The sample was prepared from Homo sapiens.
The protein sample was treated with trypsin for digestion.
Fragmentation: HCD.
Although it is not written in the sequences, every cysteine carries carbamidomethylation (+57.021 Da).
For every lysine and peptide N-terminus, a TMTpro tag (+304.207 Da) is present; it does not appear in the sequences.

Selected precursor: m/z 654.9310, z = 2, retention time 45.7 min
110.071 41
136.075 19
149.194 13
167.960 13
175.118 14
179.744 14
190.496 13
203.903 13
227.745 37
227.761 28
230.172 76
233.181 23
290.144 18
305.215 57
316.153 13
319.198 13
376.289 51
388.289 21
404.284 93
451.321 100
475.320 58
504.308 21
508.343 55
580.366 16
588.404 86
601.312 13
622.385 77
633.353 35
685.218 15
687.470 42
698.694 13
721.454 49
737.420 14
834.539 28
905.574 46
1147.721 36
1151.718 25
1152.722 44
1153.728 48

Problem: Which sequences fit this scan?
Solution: VALVNGK
Assignment confidence: firm

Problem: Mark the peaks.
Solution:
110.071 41 n/a
136.075 19 n/a
149.194 13 n/a
167.960 13 n/a
175.118 14 n/a
179.744 14 n/a
190.496 13 n/a
203.903 13 n/a
227.745 37 n/a
227.761 28 n/a
230.172 76 n/a
233.181 23 n/a
290.144 18 n/a
305.215 57 intact tag
316.153 13 n/a
319.198 13 n/a
376.289 51 a1
388.289 21 n/a
404.284 93 b1
451.321 100 y1
475.320 58 b2
504.308 21 n/a
508.343 55 y2
580.366 16 n/a
588.404 86 b3
601.312 13 n/a
622.385 77 y3
633.353 35 n/a
685.218 15 n/a
687.470 42 b4
698.694 13 n/a
721.454 49 y4
737.420 14 n/a
834.539 28 y5
905.574 46 y6
1147.721 36 n/a
1151.718 25 n/a
1152.722 44 n/a
1153.728 48 n/a

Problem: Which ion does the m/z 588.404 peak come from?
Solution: m/z 588.404 is due to b3, that is, the first 3 residues (VAL), charge 1+.

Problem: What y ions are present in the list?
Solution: y1, y2, y3, y4, y5 and y6.

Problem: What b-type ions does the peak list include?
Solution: b1, b2, b3 and b4.

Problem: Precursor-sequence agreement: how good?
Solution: We calculate m/z 654.9284, so the error is +4.0 ppm.